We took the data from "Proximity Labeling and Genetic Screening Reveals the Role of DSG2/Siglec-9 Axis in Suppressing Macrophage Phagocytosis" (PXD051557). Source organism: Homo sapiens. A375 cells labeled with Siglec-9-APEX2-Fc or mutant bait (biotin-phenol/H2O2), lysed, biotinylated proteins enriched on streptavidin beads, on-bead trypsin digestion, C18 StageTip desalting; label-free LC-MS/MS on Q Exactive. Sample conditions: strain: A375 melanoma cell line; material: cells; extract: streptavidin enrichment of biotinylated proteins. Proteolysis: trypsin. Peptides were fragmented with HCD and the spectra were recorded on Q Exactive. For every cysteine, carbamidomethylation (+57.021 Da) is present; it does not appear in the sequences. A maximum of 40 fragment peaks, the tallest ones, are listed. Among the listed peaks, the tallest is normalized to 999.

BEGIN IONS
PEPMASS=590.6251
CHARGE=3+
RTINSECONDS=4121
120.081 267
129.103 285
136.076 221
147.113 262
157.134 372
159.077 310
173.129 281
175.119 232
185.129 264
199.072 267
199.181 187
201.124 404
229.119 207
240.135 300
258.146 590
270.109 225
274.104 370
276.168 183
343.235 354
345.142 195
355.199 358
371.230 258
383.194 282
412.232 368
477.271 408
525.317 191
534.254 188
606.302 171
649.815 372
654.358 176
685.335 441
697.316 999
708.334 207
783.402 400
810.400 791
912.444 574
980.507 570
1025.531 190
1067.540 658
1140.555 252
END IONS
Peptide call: ESALASADLEEEIHQK [0.99]
Chemical formula: C74H120N20O30
Precursor error: +3.1 ppm
Explained intensity: 41%
Cleavages seen: 11 of 15
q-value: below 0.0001
Peak annotations: y1-H2O = 129.103, y1 = 147.113, b2-H2O = 199.072, y2-NH3 = 258.146, b3-H2O = 270.109, int SAD = 274.104, int ASAD = 345.142, b4-H2O = 383.194, y3 = 412.232, y4 = 525.317, y10++ = 606.302, y11++ = 649.815, y5 = 654.358, y12++ = 685.335, y6 = 783.402, y7 = 912.444, y8 = 1025.531, y9 = 1140.555